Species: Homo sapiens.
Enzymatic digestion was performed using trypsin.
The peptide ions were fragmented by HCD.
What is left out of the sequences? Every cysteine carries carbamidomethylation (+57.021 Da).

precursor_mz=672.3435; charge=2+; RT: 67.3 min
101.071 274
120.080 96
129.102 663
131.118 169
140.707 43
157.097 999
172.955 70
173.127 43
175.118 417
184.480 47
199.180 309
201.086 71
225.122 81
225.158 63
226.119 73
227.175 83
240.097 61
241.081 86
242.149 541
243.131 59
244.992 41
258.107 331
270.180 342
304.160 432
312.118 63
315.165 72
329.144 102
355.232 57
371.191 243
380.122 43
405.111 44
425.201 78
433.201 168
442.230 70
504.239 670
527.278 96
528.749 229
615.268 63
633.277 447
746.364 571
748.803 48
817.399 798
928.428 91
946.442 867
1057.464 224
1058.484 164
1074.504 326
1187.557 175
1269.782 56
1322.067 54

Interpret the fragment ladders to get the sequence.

A precursor at m/z 672.3435 with charge 2+ means a neutral mass of 1342.672 Da.

y series read C-terminus first; origin at water plus a proton (19.018):
y1 175.118: +156.100 = R
y2 304.160: +129.042 = E
y3 433.201: +129.041 = E
y4 504.239: +71.038 = A
y5 633.277: +129.038 = E
y6 746.364: +113.087 = L/I
y7 817.399: +71.035 = A
y8 946.442: +129.043 = E
y9 1074.504: +128.062 = Q
Remaining mass between the last y ion and MH+: 269.18 = a gap that may be L/I + R (this step gives no order)

We read the b series from the N-terminus, starting from a proton (1.007):
b 157.097: +156.090 = a gap that may be R, or G + V (this step gives no order)
b 270.180: +113.083 = L/I
b 527.278: +257.098 = a gap that may be A + W, or C(+57.02) + P, or E + Q (this step gives no order)

These steps get as far as [156.090 Da]LQEALEAEER, leaving the gaps open. Any L could be I.

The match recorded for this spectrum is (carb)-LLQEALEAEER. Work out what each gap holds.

(carb)-L accounts for the 156.090 gap (calc. 156.090).
Peptide mass: 1342.673 Da (calculated).

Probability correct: 99%
Peak assignments: 157.097 is b1 | 946.442 is y8 | 817.399 is y7 | 504.239 is y4 | 129.102 is a1 | 746.364 is y6 | 242.149 is int LQ | 633.277 is y5 | 304.160 is y2 | 175.118 is y1 | 270.180 is b2 | 258.107 is int QE | 1074.504 is y9 | 101.071 is imm. Q | 371.191 is int LQE | 528.749 is y9-H2O++ | 1057.464 is y9-NH3 | 433.201 is y3 | 329.144 is int QEA | 527.278 is b4 | 928.428 is y8-H2O | 225.122 is int LE-H2O | 201.086 is int EA | 442.230 is int LQEA | 615.268 is y5-H2O | 240.097 is int QE-H2O | 243.131 is int LE